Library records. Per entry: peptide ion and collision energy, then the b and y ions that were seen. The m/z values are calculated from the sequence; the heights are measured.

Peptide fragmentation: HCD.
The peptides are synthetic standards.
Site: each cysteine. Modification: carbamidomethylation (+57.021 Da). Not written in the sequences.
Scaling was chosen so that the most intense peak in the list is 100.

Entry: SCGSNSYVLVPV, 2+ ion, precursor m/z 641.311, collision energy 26
215.139|100(y2)  855.330|8(b8)  968.414|13(b9)
1067.483|13(b10)

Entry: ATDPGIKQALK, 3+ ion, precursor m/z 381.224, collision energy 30
147.113|14(y1)  173.092|5(b2)  260.197|3(y2)
288.119|1(b3)  294.197|1(y5 2+)  331.234|3(y3)
350.739|1(y6 2+)  379.250|5(y7 2+)  427.777|100(y8 2+)
442.193|1(b5)  459.293|4(y4)  485.290|3(y9 2+)
535.814|3(y10 2+)  587.388|8(y5)  700.472|3(y6)
757.493|11(y7)  811.431|1(b8)  854.546|7(y8)

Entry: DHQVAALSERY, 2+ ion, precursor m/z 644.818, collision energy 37
182.081|23(y1)  253.093|82(b2)  338.182|24(y2)
381.152|65(b3)  467.225|4(y3)  480.220|10(b4)
551.257|5(b5)  554.257|18(y4)  587.304|7(y10 2+)
622.294|4(b6)  667.341|19(y5)  738.378|37(y6)
809.415|100(y7)  908.484|82(y8)  1036.542|64(y9)

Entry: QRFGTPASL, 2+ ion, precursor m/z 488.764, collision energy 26
132.102|26(y1)  219.134|84(y2)  285.167|5(b2)
290.171|1(y3)  295.656|2(b5 2+)  344.182|27(b6 2+)
379.701|23(b7 2+)  387.224|36(y4)  423.217|30(b8 2+)
432.235|3(b3)  545.293|1(y6)  590.305|75(b5)
687.357|1(b6)  692.361|1(y7)  758.394|100(b7)
845.426|32(b8)  848.462|1(y8)

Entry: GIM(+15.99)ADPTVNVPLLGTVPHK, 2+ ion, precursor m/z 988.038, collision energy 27
171.113|7(b2)  318.148|36(b3)  381.224|34(y3)
389.185|11(b4)  480.293|4(y4)  504.212|40(b5)
638.362|12(y6)  702.313|7(b7)  736.435|41(y14 2+)
751.446|3(y7)  793.949|4(y15 2+)  801.381|16(b8)
902.985|12(y17 2+)  961.583|69(y9)  1014.492|20(b10)
1060.651|10(y10)  1174.694|40(y11)  1224.629|4(b12)
1273.763|9(y12)  1374.810|6(y13)  1471.863|100(y14)
1586.890|15(y15)  1594.851|5(b16)  1657.927|12(y16)

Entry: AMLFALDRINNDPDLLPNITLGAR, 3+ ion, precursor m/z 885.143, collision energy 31
175.119|13(y1)  203.085|18(b2)  303.178|5(y3)
316.169|12(b3)  416.262|3(y4)  421.248|19(y8 2+)
463.237|2(b4)  477.790|2(y9 2+)  517.309|11(y5)
534.274|3(b5)  630.393|4(y6)  687.845|3(b12 2+)
744.436|8(y7)  841.489|100(y8)  850.427|4(b15 2+)
918.487|4(b8)  946.521|4(y17 2+)  954.573|11(y9)
1031.571|9(b9)  1060.577|10(y19 2+)  1067.657|4(y10)
1096.095|6(y20 2+)  1169.629|9(y21 2+)  1279.737|12(y12)
1374.683|14(b12)

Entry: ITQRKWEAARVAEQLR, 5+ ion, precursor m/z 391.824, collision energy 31
175.119|81(y1)  215.139|14(b2)  288.203|39(y2)
407.240|3(b6 2+)  414.235|10(b10 3+)  416.262|17(y3)
447.258|5(b11 3+)  470.937|9(b12 3+)  471.778|26(y8 2+)
507.296|100(y9 2+)  513.951|7(b13 3+)  538.306|25(y13 3+)
545.304|13(y4)  571.817|94(y10 2+)  580.992|55(y14 3+)
616.341|14(y5)  664.857|29(y11 2+)  715.410|7(y6)
728.905|4(y12 2+)

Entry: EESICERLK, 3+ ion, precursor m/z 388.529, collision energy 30
147.113|9(y1)  208.653|2(y3 2+)  259.092|2(b2)
260.197|3(y2)  273.174|4(y4 2+)  353.189|74(y5 2+)
409.731|21(y6 2+)  416.298|11(y3)  453.247|35(y7 2+)
517.769|3(y8 2+)  545.341|22(y4)  705.371|100(y5)
818.455|2(y6)

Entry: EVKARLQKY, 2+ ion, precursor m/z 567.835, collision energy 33
182.081|31(y1)  310.176|35(y2)  453.780|64(y7 2+)
477.298|44(b8 2+)  503.314|33(y8 2+)  778.457|91(y6)
825.494|49(b7)  906.552|100(y7)